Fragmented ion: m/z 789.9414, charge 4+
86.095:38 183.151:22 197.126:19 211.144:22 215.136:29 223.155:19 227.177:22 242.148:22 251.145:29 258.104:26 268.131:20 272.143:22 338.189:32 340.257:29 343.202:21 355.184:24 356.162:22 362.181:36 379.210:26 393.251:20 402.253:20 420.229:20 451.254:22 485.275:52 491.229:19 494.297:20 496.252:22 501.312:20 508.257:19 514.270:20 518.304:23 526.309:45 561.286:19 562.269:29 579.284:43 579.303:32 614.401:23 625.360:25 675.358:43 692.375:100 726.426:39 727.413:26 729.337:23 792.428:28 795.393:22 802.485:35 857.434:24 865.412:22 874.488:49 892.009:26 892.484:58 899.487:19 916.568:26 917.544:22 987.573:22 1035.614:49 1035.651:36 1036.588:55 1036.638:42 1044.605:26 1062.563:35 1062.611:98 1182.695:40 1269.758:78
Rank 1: QLHEAIVTLGLAEPSTNISFPLVTVHLEK 0.90
Chemical formula: C144H234N36O43 | Calculated mass: 3155.7231 Da | Precursor error: +4.3 ppm | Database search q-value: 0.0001 | Protein: Leucine-rich PPR motif-containing protein, mitochondrial (LRPPRC, P42704) | Species: Homo sapiens | Observed mass: 3155.736 Da | Stretches of unproven order: Q1-L2, V7-T8, L9-G10, L11-S19, P21-V23, V25-K29
Fragment annotation:
  692.375 b6
  1062.611 b10
  892.484 b8
  874.488 b8-H2O
  1035.614 y9
  675.358 b6-NH3
  579.284 b5
  1182.695 y10
  726.426 y6
  86.095 imm(L/I)
  362.181 b3-NH3
  562.269 b5-NH3
  379.210 b3
  625.360 y5
  518.304 y9 2+
  242.148 b2
  987.573 b9-H2O
  491.229 b4-NH3
  508.257 b4
  561.286 b5-H2O

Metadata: Sampled organism(s): Homo sapiens. Proteolytic enzyme: trypsin. MS instrument: TripleTOF 5600.